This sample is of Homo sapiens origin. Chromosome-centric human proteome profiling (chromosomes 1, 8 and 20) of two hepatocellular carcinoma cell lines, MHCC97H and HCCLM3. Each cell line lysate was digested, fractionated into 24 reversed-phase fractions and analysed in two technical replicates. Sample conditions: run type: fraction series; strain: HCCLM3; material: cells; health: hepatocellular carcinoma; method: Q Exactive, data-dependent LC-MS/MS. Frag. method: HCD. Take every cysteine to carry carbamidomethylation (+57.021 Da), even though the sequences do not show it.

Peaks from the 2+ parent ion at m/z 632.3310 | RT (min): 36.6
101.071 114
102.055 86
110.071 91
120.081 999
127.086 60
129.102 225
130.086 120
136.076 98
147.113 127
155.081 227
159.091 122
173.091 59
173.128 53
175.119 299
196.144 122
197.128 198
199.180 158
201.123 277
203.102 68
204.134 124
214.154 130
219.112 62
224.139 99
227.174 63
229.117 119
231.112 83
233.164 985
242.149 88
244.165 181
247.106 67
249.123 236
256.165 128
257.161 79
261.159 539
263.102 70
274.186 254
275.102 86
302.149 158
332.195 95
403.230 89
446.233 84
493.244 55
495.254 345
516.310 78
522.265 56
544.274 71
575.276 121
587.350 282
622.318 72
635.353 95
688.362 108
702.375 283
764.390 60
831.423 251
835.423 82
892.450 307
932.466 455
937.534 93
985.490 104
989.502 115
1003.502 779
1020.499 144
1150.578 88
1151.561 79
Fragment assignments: 175.119 is y_1 | 274.186 is y_2 | 403.230 is y_3 | 516.310 is y_4 | 587.350 is y_5 | 702.375 is y_6 | 831.423 is y_7 | 932.466 is y_8 | 1003.502 is y_9 | 1150.578 is y_10 | 261.159 is b_2 | 332.195 is b_3 | 257.161 is y_2-NH3 | 985.490 is y_9-H2O | 493.244 is y_9-H2O^2+ | 544.274 is b_5-H2O | 233.164 is a_2 | 155.081 is int AT-H2O | 173.091 is int AT | 201.123 is int EV-CO | 219.112 is int FA | 229.117 is int EV | 102.055 is Imm-E | 120.081 is Imm-F
Candidate peptides:
1. LFATEDALEVR: 99%
PTMs: none | Molecular formula: C56H90N14O19 | Monoisotopic mass: 1262.6507 Da | Precursor error: -2.5 ppm | Bond coverage: 10 of 10 | Taxon: Homo sapiens
Another precursor seems to contribute: QLQQELEAFR (2+), giving 242.149 is b_2 | 522.265 is y_4 | 635.353 is y_5 | 764.390 is y_6 | 892.450 is y_7